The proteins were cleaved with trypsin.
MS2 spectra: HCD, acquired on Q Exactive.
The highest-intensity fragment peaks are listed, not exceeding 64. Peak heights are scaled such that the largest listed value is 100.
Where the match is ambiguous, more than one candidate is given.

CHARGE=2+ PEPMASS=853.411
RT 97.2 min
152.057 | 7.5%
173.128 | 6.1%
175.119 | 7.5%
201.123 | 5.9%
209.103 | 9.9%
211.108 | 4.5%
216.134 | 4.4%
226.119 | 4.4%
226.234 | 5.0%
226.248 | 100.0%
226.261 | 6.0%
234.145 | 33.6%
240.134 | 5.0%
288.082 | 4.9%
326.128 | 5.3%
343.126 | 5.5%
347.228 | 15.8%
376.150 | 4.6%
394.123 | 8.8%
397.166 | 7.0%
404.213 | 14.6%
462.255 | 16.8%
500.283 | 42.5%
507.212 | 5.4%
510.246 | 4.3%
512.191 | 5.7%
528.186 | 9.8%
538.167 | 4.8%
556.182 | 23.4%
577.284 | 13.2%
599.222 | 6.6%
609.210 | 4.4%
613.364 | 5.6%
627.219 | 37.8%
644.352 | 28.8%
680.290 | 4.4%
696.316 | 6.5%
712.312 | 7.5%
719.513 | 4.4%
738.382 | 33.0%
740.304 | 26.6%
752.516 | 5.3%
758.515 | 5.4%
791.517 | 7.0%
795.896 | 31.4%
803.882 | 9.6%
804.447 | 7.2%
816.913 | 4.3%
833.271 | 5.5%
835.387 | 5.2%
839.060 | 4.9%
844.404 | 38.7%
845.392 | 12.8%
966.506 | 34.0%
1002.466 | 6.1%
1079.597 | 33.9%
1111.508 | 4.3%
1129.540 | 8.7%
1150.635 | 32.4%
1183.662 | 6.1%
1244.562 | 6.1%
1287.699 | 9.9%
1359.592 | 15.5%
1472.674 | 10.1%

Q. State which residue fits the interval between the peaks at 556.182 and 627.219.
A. The separation is 71.037, consistent with alanine (A) at residue mass 71.037.

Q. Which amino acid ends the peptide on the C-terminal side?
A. Lysine, i.e. K.

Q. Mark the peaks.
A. 173.128 -> internal LS-CO, 201.123 -> internal LS, 209.103 -> internal HA, 216.134 -> y2-H2O, 234.145 -> y2, 288.082 -> b3, 326.128 -> internal GMH, 347.228 -> y3, 394.123 -> internal YDD, 397.166 -> internal GMHA, 462.255 -> y4, 507.212 -> internal IYDD, 528.186 -> a5, 538.167 -> b5-H2O, 556.182 -> b5, 577.284 -> y5, 599.222 -> a6, 609.210 -> b6-H2O, 627.219 -> b6, 644.352 -> y11^2, 712.312 -> a7, 738.382 -> y13^2, 740.304 -> b7, 795.896 -> y14^2, 844.404 -> p-H2O^2, 966.506 -> y8, 1079.597 -> y9, 1129.540 -> b10, 1150.635 -> y10, 1244.562 -> b11, 1287.699 -> y11, 1359.592 -> b12, 1472.674 -> b13

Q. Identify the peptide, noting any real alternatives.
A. DN[Deamidated]GMHALIIYDDLSK (confidence 99%)

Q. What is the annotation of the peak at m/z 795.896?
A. The peak at m/z 795.896 is assigned to y14^2, which represents the last 14 residues (NGMHALIIYDDLSK), charge 2+.

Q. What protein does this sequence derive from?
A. ATP synthase subunit alpha, mitochondrial (ATPA, P92549), residues 262 to 276; number of other genes with the same peptide: 6.